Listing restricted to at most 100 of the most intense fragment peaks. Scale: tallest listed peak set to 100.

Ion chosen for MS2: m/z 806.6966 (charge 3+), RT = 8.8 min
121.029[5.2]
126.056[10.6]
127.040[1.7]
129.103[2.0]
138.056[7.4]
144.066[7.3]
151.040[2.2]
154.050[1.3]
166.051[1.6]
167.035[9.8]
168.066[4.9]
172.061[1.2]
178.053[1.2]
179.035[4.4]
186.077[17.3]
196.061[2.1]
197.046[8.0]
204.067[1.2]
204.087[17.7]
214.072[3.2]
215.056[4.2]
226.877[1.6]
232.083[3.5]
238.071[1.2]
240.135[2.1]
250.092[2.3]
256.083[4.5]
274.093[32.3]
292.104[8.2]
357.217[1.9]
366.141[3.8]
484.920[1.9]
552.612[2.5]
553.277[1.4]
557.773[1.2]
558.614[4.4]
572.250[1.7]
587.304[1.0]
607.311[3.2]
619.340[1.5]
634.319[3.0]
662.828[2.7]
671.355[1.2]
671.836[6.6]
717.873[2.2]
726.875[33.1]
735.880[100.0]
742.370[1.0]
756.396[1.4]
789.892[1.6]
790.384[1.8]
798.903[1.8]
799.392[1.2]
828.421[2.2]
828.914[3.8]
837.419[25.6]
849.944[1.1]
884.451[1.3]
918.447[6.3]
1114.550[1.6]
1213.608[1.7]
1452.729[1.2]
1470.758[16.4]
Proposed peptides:
  EKVT[Glycan:O-HexNAc1Hex1NeuAc2]EQHRQMGK (good, 90%)
PTMs: O-linked sugar of composition HexNAc1Hex1NeuAc2 on T4
Calculated monoisotopic mass: 2417.0639 Da
Backbone bonds with an ion: 8 of 11
Source protein: Insulin-like growth factor-binding protein 2 (IGFBP2, P18065)
Protein positions: 193-204
Neutral mass: 2417.068 Da
Order not shown by the fragments: T4-E5, R8-M10
Fragment ions: 129.103 = y1-18; 138.056 = ox HexNAc fragment; 144.066 = ox HexNAc fragment; 168.066 = ox HexNAc-2H2O; 186.077 = ox HexNAc-H2O; 204.087 = ox HexNAc; 240.135 = b2-18; 274.093 = ox NeuAc-H2O; 292.104 = ox NeuAc; 357.217 = b3; 366.141 = ox HexHexNAc; 557.773 = y9^2+; 558.614 = Y1^3+; 587.304 = b5; 607.311 = y10^2+; 619.340 = y5; 634.319 = b10^2+; 662.828 = b11^2+; 671.355 = y11^2+; 735.880 = Y0^2+; 756.396 = y6; 837.419 = Y1^2+; 884.451 = y7; 1114.550 = y9; 1213.608 = y10; 1470.758 = Y0

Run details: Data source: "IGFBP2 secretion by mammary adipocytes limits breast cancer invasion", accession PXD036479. Sample from Homo sapiens. Sample conditions: material: conditioned medium; extract: GFP-trap immunoprecipitation after DTBP cross-linking. Proteolytic enzyme: trypsin. Instrument: Q Exactive HF, HCD.